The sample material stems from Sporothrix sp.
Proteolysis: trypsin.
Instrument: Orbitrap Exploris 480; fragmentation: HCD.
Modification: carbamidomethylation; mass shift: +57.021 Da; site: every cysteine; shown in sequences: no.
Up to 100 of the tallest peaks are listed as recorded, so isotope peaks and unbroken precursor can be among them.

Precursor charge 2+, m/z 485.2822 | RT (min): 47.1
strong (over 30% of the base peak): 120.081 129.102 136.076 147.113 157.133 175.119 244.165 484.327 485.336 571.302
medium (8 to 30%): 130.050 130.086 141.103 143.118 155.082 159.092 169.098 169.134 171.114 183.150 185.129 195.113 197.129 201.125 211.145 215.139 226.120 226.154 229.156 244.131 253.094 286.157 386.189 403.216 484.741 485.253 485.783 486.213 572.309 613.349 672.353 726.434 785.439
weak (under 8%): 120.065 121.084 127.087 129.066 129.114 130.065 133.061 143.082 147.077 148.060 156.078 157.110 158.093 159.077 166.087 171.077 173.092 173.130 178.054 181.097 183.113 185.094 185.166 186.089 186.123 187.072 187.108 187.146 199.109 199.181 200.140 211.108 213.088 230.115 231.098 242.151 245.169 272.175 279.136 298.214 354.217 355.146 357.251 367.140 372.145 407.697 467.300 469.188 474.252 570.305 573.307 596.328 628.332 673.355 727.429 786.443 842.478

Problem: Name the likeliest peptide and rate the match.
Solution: ALLTPAPMR
Estimated confidence: 99%

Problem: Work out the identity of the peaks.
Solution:
- 175.119: y1
- 403.216: y3
- 474.252: y4
- 571.302: y5
- 286.157: y5²⁺
- 672.353: y6
- 785.439: y7
- 185.129: b2
- 298.214: b3
- 157.110: y1-H2O
- 158.093: y1-NH3
- 386.189: y3-NH3
- 157.133: a2
- 129.114: R immonium
- 572.309: y5 isotope
- 573.307: y5 2nd isotope
- 673.355: y6 isotope
- 786.443: y7 isotope

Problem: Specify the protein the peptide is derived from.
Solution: Eukaryotic translation initiation factor 5B (FUN12, A0ABP0B8W8, Sporothrix eucalyptigena), residues 765 to 773 (not unique: other genes encoding it, 1).

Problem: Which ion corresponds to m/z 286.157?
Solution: m/z 286.157 = y5²⁺; the last 5 residues (PAPMR), charge 2+.